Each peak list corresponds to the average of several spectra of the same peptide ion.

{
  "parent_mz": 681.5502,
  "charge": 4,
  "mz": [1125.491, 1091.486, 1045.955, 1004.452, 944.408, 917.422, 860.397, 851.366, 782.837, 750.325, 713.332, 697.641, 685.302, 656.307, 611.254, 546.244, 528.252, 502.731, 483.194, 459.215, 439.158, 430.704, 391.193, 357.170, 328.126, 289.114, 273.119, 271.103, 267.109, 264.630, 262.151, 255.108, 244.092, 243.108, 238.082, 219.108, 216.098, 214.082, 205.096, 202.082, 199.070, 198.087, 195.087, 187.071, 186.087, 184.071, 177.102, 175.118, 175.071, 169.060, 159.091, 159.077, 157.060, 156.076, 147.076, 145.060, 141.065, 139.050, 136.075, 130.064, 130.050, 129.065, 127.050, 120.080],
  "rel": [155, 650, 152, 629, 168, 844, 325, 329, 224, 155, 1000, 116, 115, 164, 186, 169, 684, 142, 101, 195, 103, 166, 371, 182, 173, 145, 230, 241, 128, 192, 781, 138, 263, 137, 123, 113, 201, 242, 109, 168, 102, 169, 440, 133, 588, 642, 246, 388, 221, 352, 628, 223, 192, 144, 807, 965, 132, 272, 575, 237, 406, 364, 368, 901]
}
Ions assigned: y(1) +R (175.118); y(2) +S (262.151); y(3) +E (391.193); y(4) +H (528.252); y(4)^2+ (264.630); y(5) +Q (656.307); y(6) +G (713.332); y(6)^2+ (357.170); y(7) +F (860.397); y(7)^2+ (430.704); y(8) +G (917.422); y(8)^2+ (459.215); y(9) +S (1004.452); y(9)^2+ (502.731); y(10) +S (1091.486); y(10)^2+ (546.244); b(2) +SG (145.060); b(4) +SG (289.114); b(2)-H2O (127.050); b(3)-H2O (214.082); b(4)-H2O (271.103); b(19)-H2O^2+ (851.366); internal SS-CO (147.076); internal SS-H2O (157.060); internal SS (175.071); internal GF-CO (177.102); internal GSG-H2O (184.071); internal GQ (186.087); internal QS-H2O (198.087); internal GSG (202.082); internal GF (205.096); internal QS (216.098); internal SGQ-H2O (255.108); internal HE (267.109); internal SGQ (273.119); immonium F (120.080)
Assignment: SGSGQSSGFGQHVSGSGQSSGFGQHESR
Match confidence: probable
Modifications: none | Calculated mass: 2722.1716 Da | Share of listed intensity explained: 69% | Bond coverage: 12 of 27 | Protein match: Filaggrin-2 (FLG2, Q5D862) | Position in protein: 660-687 | Stretches of unproven order: S1-G2, S3-G4, Q5-Q18

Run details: Species sampled: Homo sapiens. The fragmentation method was HCD.